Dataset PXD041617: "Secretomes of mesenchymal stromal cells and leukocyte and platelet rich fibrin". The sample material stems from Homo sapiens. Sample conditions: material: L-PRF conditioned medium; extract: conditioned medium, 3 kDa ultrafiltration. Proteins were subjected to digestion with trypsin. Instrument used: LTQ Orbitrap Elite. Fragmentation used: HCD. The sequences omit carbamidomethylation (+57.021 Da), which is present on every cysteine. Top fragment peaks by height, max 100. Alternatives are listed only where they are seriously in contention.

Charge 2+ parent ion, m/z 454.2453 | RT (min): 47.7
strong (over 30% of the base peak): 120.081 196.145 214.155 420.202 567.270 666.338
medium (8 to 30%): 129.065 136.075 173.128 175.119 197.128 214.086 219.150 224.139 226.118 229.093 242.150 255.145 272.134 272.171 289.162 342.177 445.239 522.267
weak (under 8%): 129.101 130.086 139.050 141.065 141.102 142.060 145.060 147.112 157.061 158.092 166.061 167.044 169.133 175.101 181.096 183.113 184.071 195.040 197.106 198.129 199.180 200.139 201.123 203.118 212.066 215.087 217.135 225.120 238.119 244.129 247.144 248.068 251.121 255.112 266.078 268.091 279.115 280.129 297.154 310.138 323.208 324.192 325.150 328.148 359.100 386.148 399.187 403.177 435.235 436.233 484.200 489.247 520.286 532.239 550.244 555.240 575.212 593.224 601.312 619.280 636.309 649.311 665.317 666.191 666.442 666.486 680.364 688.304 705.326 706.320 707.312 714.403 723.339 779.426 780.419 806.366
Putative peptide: QIVFMNR
Conf.: 99%
Mods: none; Share of listed intensity explained: 53%; Backbone bonds with an ion: 6 of 6; Peptide ends: one end was not made by the enzyme; Residues the ladder does not order: none
Peak identities: 120.08 F immonium, 158.09 y1-17, 175.12 y1, 214.16 a2, 219.15 internal-VF-28, 224.14 b2-18, 225.12 b2-17, 242.15 b2, 247.14 internal-VF, 251.12 internal-FM-28, 272.13 y2-17, 279.12 internal-FM, 289.16 y2, 323.21 b3-18, 324.19 b3-17, 403.18 y3-17, 420.20 y3, 445.24 precursor-18(2+), 550.24 y4-17, 567.27 y4, 601.31 b5-18, 649.31 y5-17, 666.34 y5, 779.43 y6